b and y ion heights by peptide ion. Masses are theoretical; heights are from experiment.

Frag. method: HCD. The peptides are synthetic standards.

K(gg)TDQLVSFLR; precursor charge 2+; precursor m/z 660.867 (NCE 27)
175.119	17	y1
288.203	11	y2
344.193	29	b2
435.271	16	y3
459.220	17	b3
522.303	85	y4
587.278	14	b4
621.372	51	y5
700.362	28	b5
734.456	36	y6
799.431	41	b6
862.515	29	y7
886.463	7	b7
977.541	100	y8
1033.531	5	b8
1078.589	44	y9
1146.615	10	b9

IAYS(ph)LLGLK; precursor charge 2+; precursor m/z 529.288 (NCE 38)
147.113	100	y1
185.128	50	b2
260.197	27	y2
317.218	80	y3
430.302	35	y4
543.386	28	y5
710.385	11	y6
944.485	14	y8

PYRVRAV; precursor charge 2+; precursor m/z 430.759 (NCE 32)
118.086	23	y1
189.123	20	y2
261.123	20	b2
300.701	26	y5(2+)
336.701	100	b5(2+)
345.224	23	y3
372.219	29	b6(2+)
382.232	46	y6(2+)
417.224	26	b3
444.293	66	y4
516.293	9	b4
600.394	11	y5
763.457	6	y6